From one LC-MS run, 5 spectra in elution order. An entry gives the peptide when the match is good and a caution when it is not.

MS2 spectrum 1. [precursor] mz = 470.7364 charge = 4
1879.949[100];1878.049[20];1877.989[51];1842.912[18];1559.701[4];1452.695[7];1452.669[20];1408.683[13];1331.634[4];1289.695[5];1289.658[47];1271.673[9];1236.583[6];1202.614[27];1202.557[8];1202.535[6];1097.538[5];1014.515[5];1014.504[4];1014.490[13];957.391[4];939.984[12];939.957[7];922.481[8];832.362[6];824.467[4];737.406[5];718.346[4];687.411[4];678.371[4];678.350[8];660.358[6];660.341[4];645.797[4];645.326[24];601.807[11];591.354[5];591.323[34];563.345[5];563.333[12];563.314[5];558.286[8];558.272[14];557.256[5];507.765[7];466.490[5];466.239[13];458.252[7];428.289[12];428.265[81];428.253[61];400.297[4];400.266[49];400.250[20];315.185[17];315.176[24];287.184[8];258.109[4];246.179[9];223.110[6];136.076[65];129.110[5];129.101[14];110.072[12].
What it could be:
* RTGIYSSTSCHKTPDKV	fairly high, 90%
Calculated mass: 1878.9258 Da
Backbone bonds with an ion: 10 of 16
Species: Homo sapiens
Annotation:
m/z 110.072: immonium H
m/z 129.110: a1+
m/z 136.076: immonium Y
m/z 246.179: y2+
m/z 287.184: a3+
m/z 315.176: b3+
m/z 400.266: a4+
m/z 428.265: b4+
m/z 458.252: y4+
m/z 466.239: precursor-H2O++++
m/z 466.490: precursor-NH3++++
m/z 507.765: y9++
m/z 558.286: y10++
m/z 563.333: a5+
m/z 591.323: b5+
m/z 601.807: y11++
m/z 645.326: y12++
m/z 660.341: b6-H2O+
m/z 678.350: b6+
m/z 687.411: y6+
m/z 718.346: y13-NH3++
m/z 824.467: y7+
m/z 1014.504: y9+
m/z 1097.538: y10-H2O+
m/z 1202.557: y11+
m/z 1289.658: y12+
m/z 1452.669: y13+
m/z 1879.949: precursor+

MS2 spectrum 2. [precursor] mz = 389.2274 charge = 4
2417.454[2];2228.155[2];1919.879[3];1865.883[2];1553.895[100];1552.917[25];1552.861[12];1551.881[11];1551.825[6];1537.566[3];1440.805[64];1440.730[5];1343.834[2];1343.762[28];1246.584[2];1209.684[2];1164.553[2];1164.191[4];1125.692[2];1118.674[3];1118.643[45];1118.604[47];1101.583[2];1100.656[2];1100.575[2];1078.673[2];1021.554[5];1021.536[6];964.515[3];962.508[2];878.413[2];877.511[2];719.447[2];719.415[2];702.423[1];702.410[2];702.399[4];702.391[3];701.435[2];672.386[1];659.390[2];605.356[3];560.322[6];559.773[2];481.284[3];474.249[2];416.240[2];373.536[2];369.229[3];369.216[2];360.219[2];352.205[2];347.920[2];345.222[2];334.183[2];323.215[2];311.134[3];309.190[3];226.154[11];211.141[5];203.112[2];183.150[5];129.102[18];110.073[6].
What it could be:
* LPPKPGSSAPPRPPR	high, 99%
Calculated mass: 1552.8838 Da
Backbone bonds with an ion: 9 of 14
Species: Homo sapiens
Annotation:
m/z 183.150: a2+
m/z 211.141: b2+
m/z 352.205: y3-NH3+
m/z 360.219: y6++
m/z 369.229: y3+
m/z 373.536: y11+++
m/z 416.240: y12+++
m/z 474.249: y9-NH3++
m/z 605.356: y5-NH3+
m/z 659.390: b7-H2O+
m/z 672.386: y13++
m/z 702.410: y6-NH3+
m/z 719.447: y6+
m/z 877.511: y8+
m/z 964.515: y9+
m/z 1021.554: y10+
m/z 1100.575: y11-H2O+
m/z 1101.583: y11-NH3+
m/z 1118.604: y11+
m/z 1343.762: y13+
m/z 1440.805: y14+
m/z 1553.895: precursor+

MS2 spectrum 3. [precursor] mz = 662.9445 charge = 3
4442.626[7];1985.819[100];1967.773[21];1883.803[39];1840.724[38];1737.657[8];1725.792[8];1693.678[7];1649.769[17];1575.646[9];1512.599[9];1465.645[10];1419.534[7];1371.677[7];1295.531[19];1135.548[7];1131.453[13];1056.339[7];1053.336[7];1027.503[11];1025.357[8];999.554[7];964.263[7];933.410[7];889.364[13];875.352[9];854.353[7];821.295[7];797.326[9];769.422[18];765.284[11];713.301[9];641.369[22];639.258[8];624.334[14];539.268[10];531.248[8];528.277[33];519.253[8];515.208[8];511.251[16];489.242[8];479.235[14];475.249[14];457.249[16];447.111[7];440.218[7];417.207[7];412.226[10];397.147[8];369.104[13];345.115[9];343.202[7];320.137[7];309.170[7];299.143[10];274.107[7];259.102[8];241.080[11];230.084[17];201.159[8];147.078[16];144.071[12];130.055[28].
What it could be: none found

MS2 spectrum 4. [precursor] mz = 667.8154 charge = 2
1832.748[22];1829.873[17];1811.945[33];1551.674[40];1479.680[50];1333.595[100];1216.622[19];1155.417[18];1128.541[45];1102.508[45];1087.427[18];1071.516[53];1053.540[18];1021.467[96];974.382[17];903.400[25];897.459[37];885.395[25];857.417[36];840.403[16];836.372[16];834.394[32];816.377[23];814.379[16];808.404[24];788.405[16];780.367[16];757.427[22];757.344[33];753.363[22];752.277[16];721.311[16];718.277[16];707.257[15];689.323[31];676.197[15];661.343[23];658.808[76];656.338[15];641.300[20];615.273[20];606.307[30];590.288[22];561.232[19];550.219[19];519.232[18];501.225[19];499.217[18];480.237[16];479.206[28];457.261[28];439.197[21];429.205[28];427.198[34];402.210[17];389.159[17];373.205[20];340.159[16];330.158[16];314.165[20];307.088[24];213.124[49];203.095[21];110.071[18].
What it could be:
* VDVYTTHSPAGTS	fairly high, 90%
Calculated mass: 1333.6150 Da
Backbone bonds with an ion: 7 of 12
Species: Homo sapiens
Annotation:
m/z 110.071: immonium H
m/z 314.165: b3+
m/z 340.159: TTH internal
m/z 479.206: DVYT internal
m/z 501.225: y6-H2O+
m/z 519.232: y6+
m/z 606.307: b12-H2O++
m/z 615.273: b12++
m/z 658.808: precursor-H2O++
m/z 661.343: b6-H2O+
m/z 757.344: y8+
m/z 816.377: b7+
m/z 840.403: y9-H2O+
m/z 885.395: b8-H2O+
m/z 903.400: b8+
m/z 1021.467: y10+
m/z 1053.540: b10-H2O+
m/z 1071.516: b10+
m/z 1102.508: y11-H2O+
m/z 1128.541: b11+

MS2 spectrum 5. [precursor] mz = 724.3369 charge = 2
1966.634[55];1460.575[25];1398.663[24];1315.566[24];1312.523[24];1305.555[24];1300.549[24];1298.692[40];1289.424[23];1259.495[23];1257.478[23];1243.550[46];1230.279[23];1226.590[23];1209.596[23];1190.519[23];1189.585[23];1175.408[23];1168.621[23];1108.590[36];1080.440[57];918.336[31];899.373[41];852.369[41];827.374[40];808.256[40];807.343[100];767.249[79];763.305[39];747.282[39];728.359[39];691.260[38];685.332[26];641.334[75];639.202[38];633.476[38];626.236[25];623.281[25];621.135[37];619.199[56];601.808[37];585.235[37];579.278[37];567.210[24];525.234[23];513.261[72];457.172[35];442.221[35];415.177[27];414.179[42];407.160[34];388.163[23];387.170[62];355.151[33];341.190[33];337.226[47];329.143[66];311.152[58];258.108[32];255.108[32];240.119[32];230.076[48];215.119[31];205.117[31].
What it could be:
* VDNALQSGNSQESV	fairly high, 90%
Calculated mass: 1446.6587 Da
Backbone bonds with an ion: 5 of 13
Annotation:
m/z 205.117: y2+
m/z 329.143: b3+
m/z 513.261: b5+
m/z 728.359: b7+
m/z 807.343: y8+
m/z 1243.550: b12+

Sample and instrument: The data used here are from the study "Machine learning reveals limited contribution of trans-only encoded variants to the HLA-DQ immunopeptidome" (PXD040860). Origin (species): Homo sapiens. Recorded for this sample: run type: fraction series; strain: IHW09052; material: HLA-homozygous B lymphoblastoid cells; medium: RPMI with 15% fetal bovine serum and sodium pyruvate; extract: HLA-DQ-bound peptides (SPVL3 antibody affinity eluate); fraction: RP-HPLC fraction 16. The peptides went into the measurement without being digested by a protease. MS instrument: TripleTOF 5600.